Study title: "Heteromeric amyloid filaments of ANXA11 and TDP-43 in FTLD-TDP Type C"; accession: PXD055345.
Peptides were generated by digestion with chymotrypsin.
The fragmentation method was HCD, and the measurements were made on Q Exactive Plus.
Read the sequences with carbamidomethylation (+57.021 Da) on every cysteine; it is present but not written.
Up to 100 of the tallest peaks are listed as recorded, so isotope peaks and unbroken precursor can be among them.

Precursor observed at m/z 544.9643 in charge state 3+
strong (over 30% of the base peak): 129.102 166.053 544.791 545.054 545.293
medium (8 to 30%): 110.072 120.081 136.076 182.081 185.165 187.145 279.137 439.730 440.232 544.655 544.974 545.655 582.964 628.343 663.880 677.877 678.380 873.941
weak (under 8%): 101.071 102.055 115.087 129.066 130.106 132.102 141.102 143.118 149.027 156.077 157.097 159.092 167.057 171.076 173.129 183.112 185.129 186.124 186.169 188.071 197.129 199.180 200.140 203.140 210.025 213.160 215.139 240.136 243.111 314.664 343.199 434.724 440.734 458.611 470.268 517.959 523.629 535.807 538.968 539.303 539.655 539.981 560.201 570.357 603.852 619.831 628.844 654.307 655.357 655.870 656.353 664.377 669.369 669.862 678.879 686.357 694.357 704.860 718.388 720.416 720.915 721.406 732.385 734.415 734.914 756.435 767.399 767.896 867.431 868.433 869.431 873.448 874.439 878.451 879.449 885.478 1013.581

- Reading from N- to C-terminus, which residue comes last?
  M, methionine.

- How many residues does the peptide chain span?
  14 residues.

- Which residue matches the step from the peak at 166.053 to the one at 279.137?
  They sit 113.084 apart, and that matches leucine or isoleucine (L/I) (residue mass 113.084).

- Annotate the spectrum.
  y1 +M[Oxidation]: 166.053
y2 +I: 279.137
b2 +KA: 200.140
b5 +KEL: 570.357
b6 +W: 756.435
b7 +E: 885.478
b8 +K: 1013.581
b11^2 +NGA: 628.343
b12^2 +V: 677.877
b13^2 +I: 734.415
y2-64: 215.139
b2-17: 183.112
b7-17^2: 434.724
b11-17^2: 619.831
b12-17^2: 669.369
precursor-64^3: 523.629
precursor-18^3: 538.968
E immonium: 102.055
W immonium: 159.092
y1 M+1: 167.057
precursor-18^3 M+1: 539.303
b11^2 M+1: 628.844
b12^2 M+1: 678.380
b12^2 M+2: 678.879
b13^2 M+1: 734.914

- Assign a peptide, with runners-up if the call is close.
  KAKELWEKNGAVIM[Oxidation]
How sure: near certain, 99%

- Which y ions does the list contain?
  y1 and y2.